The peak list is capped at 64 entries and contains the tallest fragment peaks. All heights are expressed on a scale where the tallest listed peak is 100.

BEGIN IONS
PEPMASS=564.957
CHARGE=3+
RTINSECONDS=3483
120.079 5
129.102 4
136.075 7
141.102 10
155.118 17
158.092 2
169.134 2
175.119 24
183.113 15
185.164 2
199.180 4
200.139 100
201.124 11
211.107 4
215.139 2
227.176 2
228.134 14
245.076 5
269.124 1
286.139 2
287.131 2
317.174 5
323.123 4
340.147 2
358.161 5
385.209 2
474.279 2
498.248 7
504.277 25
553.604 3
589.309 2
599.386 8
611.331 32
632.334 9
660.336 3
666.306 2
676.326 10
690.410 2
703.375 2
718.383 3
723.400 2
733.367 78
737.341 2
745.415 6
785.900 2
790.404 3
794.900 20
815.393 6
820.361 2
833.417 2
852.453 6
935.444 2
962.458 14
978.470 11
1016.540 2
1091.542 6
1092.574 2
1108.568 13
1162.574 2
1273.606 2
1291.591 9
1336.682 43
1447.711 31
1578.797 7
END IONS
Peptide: NIEDLLYRGDSLER
Est. probability: 0.99
Runners-up: none in contention
Mods: none
Calculated mass: 1691.8479 Da
Share of listed intensity explained: 73%
From protein: Protein transport protein SEC22 (sec22, A0A8S8ZP21)
Species: Sordaria macrospora
Order not fixed by the main ion series: Y7-R8, G9-D10, S11-E13
Peak labels: 136.075: immonium Y | 158.092: y1-NH3 | 175.119: y1 | 183.113: internal SL-H2O | 199.180: internal LL-CO | 200.139: a2 | 201.124: internal SL | 211.107: b2-NH3 | 227.176: internal LL | 228.134: b2 | 245.076: internal ED | 287.131: y2-NH3 | 340.147: b3-NH3 | 358.161: internal IED | 498.248: y8^2 | 504.277: y4 | 611.331: y10^2 | 660.336: y11-NH3^2 | 676.326: y6 | 733.367: y12^2 | 815.393: y7-NH3 | 978.470: y8-NH3 | 1091.542: y9-NH3 | 1108.568: y9 | 1336.682: y11 | 1447.711: y12-H2O | 1578.797: y13

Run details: Source organism: Sordaria macrospora. Sample conditions: strain: R19027 (wild type); genotype: wild type; genome: PRJNA391581; material: mycelium; time: 7 days; medium: BMM liquid medium; method: trypsin digestion, pH 8. The proteins were cleaved with trypsin.